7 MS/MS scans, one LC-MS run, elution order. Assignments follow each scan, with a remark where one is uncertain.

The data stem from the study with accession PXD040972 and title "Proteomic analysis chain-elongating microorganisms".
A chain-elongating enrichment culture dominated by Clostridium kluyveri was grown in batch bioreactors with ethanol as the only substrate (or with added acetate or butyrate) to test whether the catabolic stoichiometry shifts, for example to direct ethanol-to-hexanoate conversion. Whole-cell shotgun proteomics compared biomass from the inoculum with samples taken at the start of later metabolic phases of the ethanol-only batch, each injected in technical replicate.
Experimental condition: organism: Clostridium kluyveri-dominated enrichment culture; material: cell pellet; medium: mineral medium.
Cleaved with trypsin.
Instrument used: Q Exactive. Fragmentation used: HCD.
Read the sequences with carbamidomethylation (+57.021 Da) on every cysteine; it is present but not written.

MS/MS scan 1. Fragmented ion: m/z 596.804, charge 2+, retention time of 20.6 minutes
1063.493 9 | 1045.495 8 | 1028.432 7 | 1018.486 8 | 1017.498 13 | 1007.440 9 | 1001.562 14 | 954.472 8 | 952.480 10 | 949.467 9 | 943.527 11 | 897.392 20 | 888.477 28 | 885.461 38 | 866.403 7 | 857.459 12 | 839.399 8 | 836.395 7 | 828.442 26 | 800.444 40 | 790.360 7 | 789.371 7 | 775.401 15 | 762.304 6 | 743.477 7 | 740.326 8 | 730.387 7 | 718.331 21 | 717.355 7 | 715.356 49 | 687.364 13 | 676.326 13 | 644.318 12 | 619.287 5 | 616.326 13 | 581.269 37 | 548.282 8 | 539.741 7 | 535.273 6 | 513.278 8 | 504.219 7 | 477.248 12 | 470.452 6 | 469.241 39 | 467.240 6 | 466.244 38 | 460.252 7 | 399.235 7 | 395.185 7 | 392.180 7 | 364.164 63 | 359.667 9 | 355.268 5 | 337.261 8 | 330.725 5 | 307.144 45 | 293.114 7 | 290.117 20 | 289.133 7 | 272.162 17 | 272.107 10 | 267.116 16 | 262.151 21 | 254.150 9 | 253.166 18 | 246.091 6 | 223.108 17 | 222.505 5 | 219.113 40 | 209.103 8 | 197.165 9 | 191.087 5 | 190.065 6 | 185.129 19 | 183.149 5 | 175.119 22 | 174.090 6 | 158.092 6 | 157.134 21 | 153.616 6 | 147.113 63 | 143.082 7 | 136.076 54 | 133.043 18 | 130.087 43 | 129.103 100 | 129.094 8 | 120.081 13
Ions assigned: 129.103 (y1-H2O) | 130.087 (y1-NH3) | 133.043 (imm(C(cam))) | 147.113 (y1) | 253.166 (b2-NH3) | 289.133 (y2-H2O) | 290.117 (y2-NH3) | 307.144 (y2) | 364.164 (y3) | 399.235 (b3) | 477.248 (y4) | 513.278 (b4) | 548.282 (y5) | 616.326 (a5) | 644.318 (b5) | 687.364 (a6) | 715.356 (b6) | 800.444 (a7) | 828.442 (b7) | 885.461 (b8) | 1017.498 (a9) | 1045.495 (b9)
Call: LRENMAIGCK selected as M+1 - 99%
Modified residues: only the fixed ones; Calculated monoisotopic mass: 1190.5900 Da; Cleavages seen: 7 of 9

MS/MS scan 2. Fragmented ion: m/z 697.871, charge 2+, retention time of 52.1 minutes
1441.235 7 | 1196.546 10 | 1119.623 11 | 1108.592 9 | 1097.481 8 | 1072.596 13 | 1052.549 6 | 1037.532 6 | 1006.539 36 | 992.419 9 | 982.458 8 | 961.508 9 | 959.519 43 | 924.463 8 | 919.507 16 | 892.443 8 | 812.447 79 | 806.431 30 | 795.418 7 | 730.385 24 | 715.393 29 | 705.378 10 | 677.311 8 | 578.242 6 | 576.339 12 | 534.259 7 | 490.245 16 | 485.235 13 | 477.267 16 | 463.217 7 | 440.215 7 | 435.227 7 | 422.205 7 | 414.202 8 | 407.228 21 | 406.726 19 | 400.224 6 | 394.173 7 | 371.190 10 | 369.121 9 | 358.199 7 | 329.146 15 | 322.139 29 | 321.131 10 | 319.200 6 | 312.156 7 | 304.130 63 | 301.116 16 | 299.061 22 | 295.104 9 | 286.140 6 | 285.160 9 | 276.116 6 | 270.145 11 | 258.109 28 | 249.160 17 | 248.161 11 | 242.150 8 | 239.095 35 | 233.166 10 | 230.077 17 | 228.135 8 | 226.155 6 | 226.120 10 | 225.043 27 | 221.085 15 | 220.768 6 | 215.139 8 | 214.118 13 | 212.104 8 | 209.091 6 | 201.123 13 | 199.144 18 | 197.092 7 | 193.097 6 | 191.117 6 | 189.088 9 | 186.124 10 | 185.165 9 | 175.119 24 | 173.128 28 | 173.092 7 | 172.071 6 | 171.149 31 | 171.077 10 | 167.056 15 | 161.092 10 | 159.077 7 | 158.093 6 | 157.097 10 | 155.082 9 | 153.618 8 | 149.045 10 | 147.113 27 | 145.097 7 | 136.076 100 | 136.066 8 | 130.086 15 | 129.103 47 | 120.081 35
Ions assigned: 120.081 (imm(F)) | 136.076 (imm(Y)) | 158.093 (y1-NH3) | 159.077 (b2) | 175.119 (y1) | 304.130 (b3-H2O) | 322.139 (b3) | 358.199 (y6 2+) | 406.726 (y7 2+) | 407.228 (a4) | 435.227 (b4) | 490.245 (y4) | 715.393 (y6) | 795.418 (y7-NH3) | 812.447 (y7) | 959.519 (y8) | 1072.596 (y9)
Call: GTYIFPPKPSMR selected as M+1 - 99%
Modified residues: none; Calculated monoisotopic mass: 1392.7224 Da; Cleavages seen: 7 of 11

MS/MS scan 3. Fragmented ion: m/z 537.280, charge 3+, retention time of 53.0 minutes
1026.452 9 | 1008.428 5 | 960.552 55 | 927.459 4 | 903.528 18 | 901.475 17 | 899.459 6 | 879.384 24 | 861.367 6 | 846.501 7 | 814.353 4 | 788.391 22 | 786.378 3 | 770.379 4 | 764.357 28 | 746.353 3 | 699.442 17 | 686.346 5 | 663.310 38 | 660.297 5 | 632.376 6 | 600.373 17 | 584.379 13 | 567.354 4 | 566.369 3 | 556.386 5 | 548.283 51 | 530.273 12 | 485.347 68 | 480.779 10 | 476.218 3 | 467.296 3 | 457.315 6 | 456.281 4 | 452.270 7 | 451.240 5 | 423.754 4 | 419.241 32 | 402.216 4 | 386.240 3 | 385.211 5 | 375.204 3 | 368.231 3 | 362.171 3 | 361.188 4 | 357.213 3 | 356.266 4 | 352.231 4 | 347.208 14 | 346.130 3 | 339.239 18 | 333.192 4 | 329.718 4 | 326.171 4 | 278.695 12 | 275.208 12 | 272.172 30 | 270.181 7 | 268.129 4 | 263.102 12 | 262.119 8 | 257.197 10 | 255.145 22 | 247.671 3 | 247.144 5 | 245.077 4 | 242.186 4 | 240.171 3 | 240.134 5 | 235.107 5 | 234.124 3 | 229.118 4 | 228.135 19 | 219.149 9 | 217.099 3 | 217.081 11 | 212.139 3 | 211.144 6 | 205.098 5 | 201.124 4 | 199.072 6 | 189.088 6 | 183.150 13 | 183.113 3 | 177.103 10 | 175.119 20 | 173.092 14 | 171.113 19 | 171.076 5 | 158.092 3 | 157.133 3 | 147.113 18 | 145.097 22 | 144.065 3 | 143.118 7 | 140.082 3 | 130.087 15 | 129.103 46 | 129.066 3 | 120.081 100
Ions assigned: none made
Call: not identified

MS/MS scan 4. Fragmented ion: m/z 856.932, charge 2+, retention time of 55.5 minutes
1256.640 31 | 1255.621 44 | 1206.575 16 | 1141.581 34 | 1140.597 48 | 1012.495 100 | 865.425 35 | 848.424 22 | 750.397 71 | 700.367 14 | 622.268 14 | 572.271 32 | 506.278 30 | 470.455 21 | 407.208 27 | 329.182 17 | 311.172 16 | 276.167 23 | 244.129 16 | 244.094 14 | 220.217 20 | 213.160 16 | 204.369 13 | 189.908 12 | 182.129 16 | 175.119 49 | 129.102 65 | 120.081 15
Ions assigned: 120.081 (imm(F)) | 175.119 (y1) | 182.129 (b2-H2O) | 213.160 (int(IV)) | 244.094 (int(QD)) | 244.129 (int(DK)) | 276.167 (y2) | 311.172 (b3-H2O) | 329.182 (b3) | 407.208 (y3) | 506.278 (y4) | 572.271 (b5) | 700.367 (b6) | 750.397 (y6) | 865.425 (y7) | 1012.495 (y8) | 1140.597 (y9) | 1206.575 (b10) | 1255.621 (y10)
Call: KAEQDKFDMIVMTR selected as M+1 - 99%
Modified residues: none; Calculated monoisotopic mass: 1710.8433 Da; Cleavages seen: 10 of 13

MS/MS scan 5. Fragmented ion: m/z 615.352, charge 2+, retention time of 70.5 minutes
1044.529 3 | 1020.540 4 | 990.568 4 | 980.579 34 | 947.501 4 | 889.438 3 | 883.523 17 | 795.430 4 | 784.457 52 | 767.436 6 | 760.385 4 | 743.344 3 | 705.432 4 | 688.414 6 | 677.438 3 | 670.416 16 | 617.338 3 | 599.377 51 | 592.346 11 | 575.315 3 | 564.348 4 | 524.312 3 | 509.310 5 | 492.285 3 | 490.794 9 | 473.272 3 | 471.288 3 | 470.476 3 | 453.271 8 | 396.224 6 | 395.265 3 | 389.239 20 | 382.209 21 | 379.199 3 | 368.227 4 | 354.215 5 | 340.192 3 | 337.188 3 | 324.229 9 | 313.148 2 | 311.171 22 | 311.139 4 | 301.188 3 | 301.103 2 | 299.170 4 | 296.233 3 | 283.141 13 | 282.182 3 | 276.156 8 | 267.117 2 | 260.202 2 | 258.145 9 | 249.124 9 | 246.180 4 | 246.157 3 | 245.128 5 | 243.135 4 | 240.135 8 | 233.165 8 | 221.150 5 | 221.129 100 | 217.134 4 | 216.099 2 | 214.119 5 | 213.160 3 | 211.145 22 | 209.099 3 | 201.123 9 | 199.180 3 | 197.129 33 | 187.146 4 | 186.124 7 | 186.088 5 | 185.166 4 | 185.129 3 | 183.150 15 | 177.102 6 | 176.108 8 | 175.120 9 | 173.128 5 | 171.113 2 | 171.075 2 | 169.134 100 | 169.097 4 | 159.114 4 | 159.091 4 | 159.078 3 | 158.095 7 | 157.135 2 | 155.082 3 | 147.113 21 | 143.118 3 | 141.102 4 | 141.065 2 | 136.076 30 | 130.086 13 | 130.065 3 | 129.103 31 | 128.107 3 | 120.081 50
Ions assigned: 120.081 (imm(F)) | 129.103 (y1-H2O) | 130.086 (y1-NH3) | 141.102 (int(AP-CO)) | 147.113 (y1) | 169.097 (int(AP)) | 169.134 (int(PV-CO)) | 183.150 (int(PI-CO)) | 186.088 (int(NA)) | 186.124 (int(VN-CO)) | 197.129 (int(PV)) | 211.145 (int(PI)) | 214.119 (int(VN)) | 217.134 (int(FP-CO)) | 221.129 (a2) | 243.135 (int(IE)) | 245.128 (int(FP)) | 249.124 (b2) | 258.145 (y2-H2O) | 276.156 (y2) | 282.182 (int(API)) | 283.141 (int(NAP)) | 311.171 (int(PVN)) | 324.229 (int(PII)) | 382.209 (int(PVNA)) | 389.239 (y3) | 395.265 (int(APII)) | 396.224 (int(NAPI)) | 453.271 (int(PIIE)) | 490.794 (y9 2+) | 592.346 (int(PVNAPI)) | 599.377 (y5) | 670.416 (y6) | 767.436 (y7-NH3) | 784.457 (y7) | 883.523 (y8) | 980.579 (y9)
Call: TFPVNAPIIEK selected as M+1 - 99%
Modified residues: none; Calculated monoisotopic mass: 1227.6863 Da; Cleavages seen: 8 of 10

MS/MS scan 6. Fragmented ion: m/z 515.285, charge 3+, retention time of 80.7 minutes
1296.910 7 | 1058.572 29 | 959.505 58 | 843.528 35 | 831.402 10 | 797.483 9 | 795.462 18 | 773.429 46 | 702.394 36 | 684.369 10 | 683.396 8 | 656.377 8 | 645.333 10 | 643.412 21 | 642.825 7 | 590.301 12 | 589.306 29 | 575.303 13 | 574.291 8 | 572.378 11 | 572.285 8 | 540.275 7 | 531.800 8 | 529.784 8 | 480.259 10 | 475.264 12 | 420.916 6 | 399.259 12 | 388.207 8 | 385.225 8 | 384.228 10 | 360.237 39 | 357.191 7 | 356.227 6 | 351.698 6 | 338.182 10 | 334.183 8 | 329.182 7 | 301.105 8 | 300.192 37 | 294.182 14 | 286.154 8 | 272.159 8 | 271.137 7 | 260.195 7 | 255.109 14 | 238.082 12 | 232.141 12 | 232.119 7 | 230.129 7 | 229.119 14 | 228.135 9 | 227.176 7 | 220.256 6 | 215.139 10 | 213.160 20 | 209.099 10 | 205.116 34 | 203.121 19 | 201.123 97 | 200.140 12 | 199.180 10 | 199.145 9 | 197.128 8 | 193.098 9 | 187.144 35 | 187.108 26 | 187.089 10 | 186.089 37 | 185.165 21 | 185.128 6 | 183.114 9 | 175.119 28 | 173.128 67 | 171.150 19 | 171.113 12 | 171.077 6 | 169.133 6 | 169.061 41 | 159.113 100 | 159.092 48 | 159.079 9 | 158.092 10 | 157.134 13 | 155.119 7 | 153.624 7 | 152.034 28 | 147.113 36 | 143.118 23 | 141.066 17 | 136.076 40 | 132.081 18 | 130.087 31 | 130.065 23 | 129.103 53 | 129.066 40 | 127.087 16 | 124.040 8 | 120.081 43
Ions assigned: 129.103 (y1-H2O) | 130.087 (y1-NH3) | 147.113 (y1) | 158.092 (a2) | 159.092 (imm(W)) | 169.061 (b2-NH3) | 186.089 (b2) | 255.109 (b3-H2O) | 286.154 (y5-H2O 2+) | 300.192 (int(SLV)) | 329.182 (int(QSL)) | 351.698 (y6 2+) | 357.191 (int(VWA)) | 360.237 (y3) | 385.225 (int(VVW)) | 399.259 (int(SLVV)) | 475.264 (y4) | 480.259 (y8 2+) | 529.784 (y9 2+) | 572.285 (y5-NH3) | 589.306 (y5) | 684.369 (y6-H2O) | 702.394 (y6) | 773.429 (y7) | 959.505 (y8) | 1058.572 (y9)
Call: GQSLVVWALNDGRK selected as M+1 - 99%
Modified residues: none; Calculated monoisotopic mass: 1541.8314 Da; Cleavages seen: 9 of 13

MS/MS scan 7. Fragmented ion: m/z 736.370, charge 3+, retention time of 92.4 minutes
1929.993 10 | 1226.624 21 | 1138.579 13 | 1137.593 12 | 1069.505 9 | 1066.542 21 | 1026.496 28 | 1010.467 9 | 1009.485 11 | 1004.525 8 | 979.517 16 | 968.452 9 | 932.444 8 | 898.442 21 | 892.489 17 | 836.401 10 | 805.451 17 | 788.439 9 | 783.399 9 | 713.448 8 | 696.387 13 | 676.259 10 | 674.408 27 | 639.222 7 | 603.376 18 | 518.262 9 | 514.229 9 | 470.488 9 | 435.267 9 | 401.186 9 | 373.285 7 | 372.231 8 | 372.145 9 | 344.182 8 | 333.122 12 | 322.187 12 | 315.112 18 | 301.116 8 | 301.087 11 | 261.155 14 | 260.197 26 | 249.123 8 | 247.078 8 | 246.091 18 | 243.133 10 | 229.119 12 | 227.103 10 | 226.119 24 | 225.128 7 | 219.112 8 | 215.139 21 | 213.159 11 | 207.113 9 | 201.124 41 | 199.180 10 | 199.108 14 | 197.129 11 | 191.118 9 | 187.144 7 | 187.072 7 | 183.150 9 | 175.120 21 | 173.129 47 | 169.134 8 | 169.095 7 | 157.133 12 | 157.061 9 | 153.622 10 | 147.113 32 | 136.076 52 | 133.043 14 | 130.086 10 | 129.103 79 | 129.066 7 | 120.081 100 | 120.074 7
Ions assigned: 120.081 (imm(F)) | 129.103 (y1-H2O) | 130.086 (y1-NH3) | 133.043 (imm(C(cam))) | 147.113 (y1) | 187.144 (y3 2+) | 260.197 (y2) | 344.182 (int(TEI)) | 373.285 (y3) | 603.376 (y5) | 674.408 (y6) | 805.451 (y7) | 892.489 (y8) | 979.517 (y9) | 1066.542 (y10) | 1069.505 (b10) | 1137.593 (y11)
Call: FKTFGCGSAIASSSMATEIIK selected as M+1 - 99%
Modified residues: only the fixed ones; Calculated monoisotopic mass: 2205.0810 Da; Cleavages seen: 10 of 20